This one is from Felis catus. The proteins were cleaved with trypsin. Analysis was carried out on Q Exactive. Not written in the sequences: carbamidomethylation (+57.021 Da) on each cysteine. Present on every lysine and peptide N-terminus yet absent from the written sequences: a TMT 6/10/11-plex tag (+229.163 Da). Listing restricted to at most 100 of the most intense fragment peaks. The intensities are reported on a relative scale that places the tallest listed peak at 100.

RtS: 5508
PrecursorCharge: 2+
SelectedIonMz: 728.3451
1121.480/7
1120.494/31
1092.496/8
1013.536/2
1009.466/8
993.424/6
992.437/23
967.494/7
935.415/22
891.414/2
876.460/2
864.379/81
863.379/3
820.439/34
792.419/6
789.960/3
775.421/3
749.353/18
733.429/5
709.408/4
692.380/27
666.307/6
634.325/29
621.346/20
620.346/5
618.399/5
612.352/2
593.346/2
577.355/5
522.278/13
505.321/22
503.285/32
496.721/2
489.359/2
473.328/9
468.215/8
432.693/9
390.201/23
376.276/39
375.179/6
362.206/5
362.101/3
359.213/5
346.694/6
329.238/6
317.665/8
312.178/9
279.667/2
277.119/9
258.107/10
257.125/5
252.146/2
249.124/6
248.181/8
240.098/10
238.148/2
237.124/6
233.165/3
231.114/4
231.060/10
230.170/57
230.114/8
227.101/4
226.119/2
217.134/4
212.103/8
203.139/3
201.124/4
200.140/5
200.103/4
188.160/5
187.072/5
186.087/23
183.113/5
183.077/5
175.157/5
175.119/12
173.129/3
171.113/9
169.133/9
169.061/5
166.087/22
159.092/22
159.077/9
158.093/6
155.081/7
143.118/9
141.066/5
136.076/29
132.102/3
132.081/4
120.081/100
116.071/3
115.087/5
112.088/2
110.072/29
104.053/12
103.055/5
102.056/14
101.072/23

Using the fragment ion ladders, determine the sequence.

The precursor ion (m/z 728.3451, charge 2+) has a neutral mass of 1454.676 Da.

From the N-terminus, the b series, with one proton (1.007) as its origin:
b1 390.201: +389.194 = C(+57.02) with the terminal +229.16
b2 503.285: +113.084 = L/I
b3 634.325: +131.040 = M
b4 749.353: +115.028 = D
b5 864.379: +115.026 = D
b6 935.415: +71.036 = A
b7 992.437: +57.022 = G
b8 1120.494: +128.057 = Q
Taking water and the last b ion from MH+ leaves 317.18 = a stretch of undetermined residues

Combined: CLMDDAGQ[317.18]. These steps give only the mass of each gap. Mass does not tell L from I, so L stands for either.

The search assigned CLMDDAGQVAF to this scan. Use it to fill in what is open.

317.18: VAF, 317.174 by calculation
Calculated mass 1454.674 Da; observed 1454.676 Da.

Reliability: 99%
Identified fragments: 166.087: y1, 237.124: y2, 390.201: b1, 503.285: b2, 634.325: b3, 749.353: b4, 864.379: b5, 935.415: b6, 992.437: b7, 1120.494: b8, 362.206: a1, 1092.496: a8, 257.125: int. AGQ, 362.101: int. MDD, 101.072: imm. Q, 104.053: imm. M, 120.081: imm. F, 230.170: tag ion